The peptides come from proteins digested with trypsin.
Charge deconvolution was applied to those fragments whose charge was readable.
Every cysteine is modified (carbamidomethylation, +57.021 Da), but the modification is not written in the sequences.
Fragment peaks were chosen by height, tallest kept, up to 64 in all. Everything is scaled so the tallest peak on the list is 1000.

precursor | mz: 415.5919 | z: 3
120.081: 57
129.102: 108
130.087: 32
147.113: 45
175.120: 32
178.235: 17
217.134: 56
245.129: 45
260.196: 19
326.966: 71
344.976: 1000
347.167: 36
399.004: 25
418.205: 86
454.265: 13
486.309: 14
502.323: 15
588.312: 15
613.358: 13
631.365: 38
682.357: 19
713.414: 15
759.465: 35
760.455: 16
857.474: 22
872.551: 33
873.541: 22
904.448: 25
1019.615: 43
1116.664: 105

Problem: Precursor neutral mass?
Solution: It comes to 1243.754 Da, via (m/z − 1.00728) × 3.

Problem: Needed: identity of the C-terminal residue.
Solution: It is lysine (K).

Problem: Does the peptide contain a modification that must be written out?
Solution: No.

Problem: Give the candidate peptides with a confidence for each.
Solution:
1) KPFIKEELLK (99%)

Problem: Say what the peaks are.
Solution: {"y1": 147.113, "y2": 260.196, "y4": 502.323, "y5": 631.365, "y6": 759.465, "y7": 872.551, "y8": 1019.615, "y9": 1116.664, "b4": 486.309, "y1-H2O": 129.102, "y1-NH3": 130.087, "y5-H2O": 613.358, "immonium F": 120.081}

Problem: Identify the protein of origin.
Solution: Uncharacterized protein LOC113508393 isoform X1 (LOC113508393, A0A7E5X444, Trichoplusia ni), residues 816 to 825.

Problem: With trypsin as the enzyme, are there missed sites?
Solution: Yes, 1: after K5.

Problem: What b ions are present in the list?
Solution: b4.

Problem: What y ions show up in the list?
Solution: y1, y2, y4, y5, y6, y7, y8 and y9.